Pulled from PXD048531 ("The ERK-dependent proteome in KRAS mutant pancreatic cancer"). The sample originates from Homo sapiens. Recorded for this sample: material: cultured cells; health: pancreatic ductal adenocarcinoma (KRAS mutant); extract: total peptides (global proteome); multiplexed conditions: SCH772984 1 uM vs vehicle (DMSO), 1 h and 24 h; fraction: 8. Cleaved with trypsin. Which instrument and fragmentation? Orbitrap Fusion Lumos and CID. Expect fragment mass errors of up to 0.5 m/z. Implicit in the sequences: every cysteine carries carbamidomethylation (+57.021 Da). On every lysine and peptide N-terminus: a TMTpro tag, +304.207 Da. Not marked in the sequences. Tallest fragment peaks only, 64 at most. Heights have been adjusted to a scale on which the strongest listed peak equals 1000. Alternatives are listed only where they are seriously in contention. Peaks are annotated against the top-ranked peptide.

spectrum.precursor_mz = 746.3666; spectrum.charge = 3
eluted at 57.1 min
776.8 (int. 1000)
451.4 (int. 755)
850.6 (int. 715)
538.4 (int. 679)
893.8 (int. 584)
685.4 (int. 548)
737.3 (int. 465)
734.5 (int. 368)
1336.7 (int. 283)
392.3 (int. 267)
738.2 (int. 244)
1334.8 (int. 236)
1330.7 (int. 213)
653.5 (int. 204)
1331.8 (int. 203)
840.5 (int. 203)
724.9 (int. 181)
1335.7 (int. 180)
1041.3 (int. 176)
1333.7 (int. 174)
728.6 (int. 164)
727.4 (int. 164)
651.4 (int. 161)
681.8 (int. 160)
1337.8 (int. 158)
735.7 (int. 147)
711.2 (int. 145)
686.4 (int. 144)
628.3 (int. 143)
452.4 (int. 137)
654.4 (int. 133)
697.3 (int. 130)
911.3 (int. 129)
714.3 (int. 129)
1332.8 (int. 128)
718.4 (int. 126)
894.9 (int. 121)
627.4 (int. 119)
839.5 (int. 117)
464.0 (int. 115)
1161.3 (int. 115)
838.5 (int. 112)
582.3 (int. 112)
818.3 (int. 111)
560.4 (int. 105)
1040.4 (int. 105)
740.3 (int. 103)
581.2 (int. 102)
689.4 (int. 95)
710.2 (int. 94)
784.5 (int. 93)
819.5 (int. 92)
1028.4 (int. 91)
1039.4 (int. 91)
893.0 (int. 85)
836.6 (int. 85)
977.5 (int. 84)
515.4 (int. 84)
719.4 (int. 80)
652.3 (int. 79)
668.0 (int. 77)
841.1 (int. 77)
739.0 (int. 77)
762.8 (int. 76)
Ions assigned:
m/z 392.3: b1
m/z 451.4: y1
m/z 452.4: y1 iso1
m/z 538.4: y2
m/z 560.4: b3
m/z 681.8: y9^2+
m/z 685.4: y3
m/z 686.4: y3 iso1
m/z 689.4: b4
m/z 718.4: b11-18^2+
m/z 727.4: b11^2+
m/z 776.8: b12^2+
m/z 784.5: y4
m/z 818.3: b5
m/z 839.5: y12^2+
m/z 850.6: b13^2+
m/z 893.8: b14^2+
Peptide candidates:
* SPAEEGSSDCEVFSK (very strong)
Calculated mass: 2236.0815 Da | Cleavages seen: 9 of 14 | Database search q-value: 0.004 | Protein: Heat shock 70 kDa protein 4 (HSPA4, P34932) | Species: Homo sapiens | Specificity: one end was not made by the enzyme